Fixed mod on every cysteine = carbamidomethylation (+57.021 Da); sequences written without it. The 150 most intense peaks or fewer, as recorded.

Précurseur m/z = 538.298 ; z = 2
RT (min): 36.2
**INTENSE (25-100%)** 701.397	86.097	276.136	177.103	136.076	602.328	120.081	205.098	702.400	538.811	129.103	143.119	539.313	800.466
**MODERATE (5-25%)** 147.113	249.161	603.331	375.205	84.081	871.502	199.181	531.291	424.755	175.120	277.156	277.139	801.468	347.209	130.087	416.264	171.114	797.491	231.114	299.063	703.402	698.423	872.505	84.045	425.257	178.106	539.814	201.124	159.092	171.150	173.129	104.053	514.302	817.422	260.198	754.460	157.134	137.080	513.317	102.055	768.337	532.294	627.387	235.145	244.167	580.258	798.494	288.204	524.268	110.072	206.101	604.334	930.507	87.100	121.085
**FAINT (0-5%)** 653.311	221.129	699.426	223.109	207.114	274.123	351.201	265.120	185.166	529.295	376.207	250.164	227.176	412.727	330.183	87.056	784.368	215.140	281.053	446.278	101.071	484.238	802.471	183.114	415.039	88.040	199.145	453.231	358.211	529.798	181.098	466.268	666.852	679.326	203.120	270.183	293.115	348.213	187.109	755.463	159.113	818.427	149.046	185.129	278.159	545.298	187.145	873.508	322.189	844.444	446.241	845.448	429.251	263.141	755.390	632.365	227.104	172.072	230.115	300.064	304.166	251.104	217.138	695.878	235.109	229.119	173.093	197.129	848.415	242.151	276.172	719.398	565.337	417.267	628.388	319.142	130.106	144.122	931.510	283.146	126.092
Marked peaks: 84.045 (immonium Q-NH3), 86.097 (immonium L/I), 87.100 (immonium L/I iso1), 88.040 (immonium D), 101.071 (immonium Q), 120.081 (immonium F), 121.085 (immonium F iso1), 143.119 (int(AV-CO)), 144.122 (int(AV-CO) iso1), 171.114 (int(AV)), 171.150 (int(VV-CO)), 175.120 (y1), 177.103 (a2), 178.106 (a2 iso1), 199.145 (int(VV)), 205.098 (b2), 206.101 (b2 iso1), 242.151 (int(QI)), 270.183 (int(AVV)), 276.136 (b3), 277.139 (b3 iso1), 288.204 (y2), 347.209 (a4), 348.213 (a4 iso1), 351.201 (y6²⁺), 375.205 (b4), 376.207 (b4 iso1), 416.264 (y3), 417.267 (y3 iso1), 529.295 (precursor-H2O²⁺), 529.798 (precursor-H2O²⁺ iso1), 531.291 (y4), 532.294 (y4 iso1), 602.328 (y5), 603.331 (y5 iso1), 604.334 (y5 iso2), 701.397 (y6), 702.400 (y6 iso1), 703.402 (y6 iso2), 800.466 (y7), 801.468 (y7 iso1), 802.471 (y7 iso2), 871.502 (y8), 872.505 (y8 iso1), 873.508 (y8 iso2)
Peptide call: GFAVVADQIR
Estimated probability: 99%
Modified residues: none | Chemical formula: C48H78N14O14 | Explained intensity: 56% | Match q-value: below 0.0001 | Observed mass: 1074.581 Da | Stretches of unproven order: G1-F2
Probable co-eluting peptide: LYVALGVNPK (2+), giving 147.113 (y1), 244.167 (y2), 277.156 (b2), 358.211 (y3), 514.302 (y5), 627.387 (y6), 698.423 (y7), 797.491 (y8)

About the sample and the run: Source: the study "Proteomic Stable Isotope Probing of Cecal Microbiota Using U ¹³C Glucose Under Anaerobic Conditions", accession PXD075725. The sample: organism: mouse cecal microbiota; treatment: 100% U-13C glucose labelling; medium: deoxygenated M9 medium with 0.3 g/L sodium thioglycolate; setting: anaerobic incubation. Proteolytic enzyme: trypsin. Precursors were fragmented using HCD; instrument: Orbitrap Fusion Lumos.